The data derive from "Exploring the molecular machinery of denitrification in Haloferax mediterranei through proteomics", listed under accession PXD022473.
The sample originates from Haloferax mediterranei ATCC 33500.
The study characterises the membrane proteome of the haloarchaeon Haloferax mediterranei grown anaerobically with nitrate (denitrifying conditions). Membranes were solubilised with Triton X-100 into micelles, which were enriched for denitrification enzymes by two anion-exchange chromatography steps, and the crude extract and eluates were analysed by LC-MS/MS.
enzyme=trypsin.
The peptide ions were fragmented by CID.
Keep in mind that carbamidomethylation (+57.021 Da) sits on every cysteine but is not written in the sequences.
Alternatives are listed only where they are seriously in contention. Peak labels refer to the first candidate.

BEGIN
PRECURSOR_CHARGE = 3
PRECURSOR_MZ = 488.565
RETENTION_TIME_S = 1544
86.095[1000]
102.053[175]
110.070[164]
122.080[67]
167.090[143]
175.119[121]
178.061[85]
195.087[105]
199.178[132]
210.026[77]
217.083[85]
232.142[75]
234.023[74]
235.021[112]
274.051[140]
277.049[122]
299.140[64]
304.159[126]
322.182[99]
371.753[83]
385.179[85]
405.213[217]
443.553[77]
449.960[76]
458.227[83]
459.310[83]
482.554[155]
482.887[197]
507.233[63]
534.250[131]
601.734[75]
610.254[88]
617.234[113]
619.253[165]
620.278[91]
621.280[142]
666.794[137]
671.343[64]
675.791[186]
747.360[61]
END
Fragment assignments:
86.095	immonium L/I
102.053	immonium E
110.070	immonium H
167.090	int GH-CO
175.119	y1
195.087	int GH
199.178	a2
217.083	int SE
304.159	y2
405.213	y3
482.554	precursor-H2O 3+
482.887	precursor-NH3 3+
534.250	y4
610.254	y11-H2O 2+
619.253	y11 2+
621.280	y5
666.794	y12-H2O 2+
671.343	b6
675.791	y12 2+
Candidate sequences:
  LLGHSYGDSETER [99%]
Mods: none | Calculated mass: 1462.6688 Da | Share of listed intensity explained: 66% | Bonds covered: 8 of 12 | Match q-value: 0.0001 | Protein: Uncharacterized protein (HFX_0367, I3R1J3) | Residues: 7-19 | Precursor neutral mass: 1462.673 Da | Order not shown by the fragments: G3-Y6, G7-D8